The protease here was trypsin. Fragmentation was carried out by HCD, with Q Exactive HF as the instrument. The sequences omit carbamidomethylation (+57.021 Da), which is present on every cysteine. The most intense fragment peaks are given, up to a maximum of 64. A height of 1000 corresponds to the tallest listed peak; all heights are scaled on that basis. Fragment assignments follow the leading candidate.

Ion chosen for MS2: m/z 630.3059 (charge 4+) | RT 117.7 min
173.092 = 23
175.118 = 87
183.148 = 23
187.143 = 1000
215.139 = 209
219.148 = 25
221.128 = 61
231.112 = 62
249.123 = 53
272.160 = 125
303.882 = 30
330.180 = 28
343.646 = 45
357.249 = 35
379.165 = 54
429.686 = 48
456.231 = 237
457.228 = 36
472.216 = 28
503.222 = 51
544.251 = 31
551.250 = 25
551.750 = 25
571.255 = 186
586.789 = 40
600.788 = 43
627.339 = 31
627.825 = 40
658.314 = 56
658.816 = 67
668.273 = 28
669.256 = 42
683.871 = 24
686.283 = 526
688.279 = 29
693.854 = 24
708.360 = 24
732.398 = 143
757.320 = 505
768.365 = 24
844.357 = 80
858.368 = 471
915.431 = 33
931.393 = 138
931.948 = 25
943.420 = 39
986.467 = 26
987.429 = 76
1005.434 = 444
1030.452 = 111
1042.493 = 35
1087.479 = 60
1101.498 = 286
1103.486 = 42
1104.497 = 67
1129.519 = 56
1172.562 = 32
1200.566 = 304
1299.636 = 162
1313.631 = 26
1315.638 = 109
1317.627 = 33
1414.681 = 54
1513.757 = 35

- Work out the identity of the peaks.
  173.092 [internal TA] | 175.118 [y1] | 187.143 [a2] | 215.139 [b2] | 221.128 [internal FT-CO] | 231.112 [internal FT-H2O] | 249.123 [internal FT] | 272.160 [b3] | 343.646 [y6²⁺] | 379.165 [y7²⁺] | 429.686 [y8²⁺] | 456.231 [y4] | 503.222 [y9²⁺] | 544.251 [y10-NH3²⁺] | 571.255 [y5] | 658.314 [b12²⁺] | 658.816 [b12²⁺ iso1] | 668.273 [y6-H2O] | 669.256 [y6-NH3] | 686.283 [y6] | 757.320 [y7] | 858.368 [y8] | 987.429 [y9-H2O] | 1005.434 [y9] | 1087.479 [y10-NH3] | 1104.497 [y10] | 1172.562 [b22²⁺] | 1200.566 [y22-NH3²⁺] | 1315.638 [b12] | 1414.681 [b13] | 1513.757 [b14]

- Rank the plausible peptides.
    TLGISPFHEFADVVFTAN(deam)DSGHR, probability 99%

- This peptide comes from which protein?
  Transthyretin (Ttr, P07309, Mus musculus), residues 101 to 123.

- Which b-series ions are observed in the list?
  b2, b3, b12, b13, b14 and b22.